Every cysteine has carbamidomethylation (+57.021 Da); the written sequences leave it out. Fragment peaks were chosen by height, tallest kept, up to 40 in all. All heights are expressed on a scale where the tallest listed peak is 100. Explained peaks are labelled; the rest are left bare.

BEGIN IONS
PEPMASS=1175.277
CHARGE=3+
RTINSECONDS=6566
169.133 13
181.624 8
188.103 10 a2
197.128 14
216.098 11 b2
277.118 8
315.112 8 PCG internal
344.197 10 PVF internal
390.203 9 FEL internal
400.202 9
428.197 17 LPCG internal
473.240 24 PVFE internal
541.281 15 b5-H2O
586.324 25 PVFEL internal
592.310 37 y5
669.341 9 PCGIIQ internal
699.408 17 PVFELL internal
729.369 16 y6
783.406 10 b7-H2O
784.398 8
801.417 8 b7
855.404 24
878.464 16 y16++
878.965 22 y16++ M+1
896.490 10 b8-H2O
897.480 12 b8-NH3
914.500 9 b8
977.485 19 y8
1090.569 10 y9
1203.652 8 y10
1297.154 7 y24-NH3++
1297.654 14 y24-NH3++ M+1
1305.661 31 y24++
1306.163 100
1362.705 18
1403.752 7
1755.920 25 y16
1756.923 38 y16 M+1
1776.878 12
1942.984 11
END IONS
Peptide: NTPVFELLPCGIIQGEPGAQAQLITFHPSFNK
ID confidence: highly likely
Other candidates: none found
Elemental formula: C161H247N41O46S
Theoretical neutral mass: 3522.7970 Da
Matched intensity: 66%
Cleavages seen: 9 of 31
Protein match: Aladin (Aaas, G3HV48)
Residues: 435-466

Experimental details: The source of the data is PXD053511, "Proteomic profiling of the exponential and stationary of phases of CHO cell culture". Origin (species): Cricetulus griseus. Experimental condition: strain: CHO-K1GS (non-antibody producing); material: cell pellet; medium: CD FortiCHO with 4 mM L-glutamine; treatment: cycloheximide before harvest; dose: 100 µg/ml for 5 min; time: 96 h (exponential phase). Digestion: trypsin. The fragmentation method was HCD, and the measurements were made on Orbitrap Eclipse.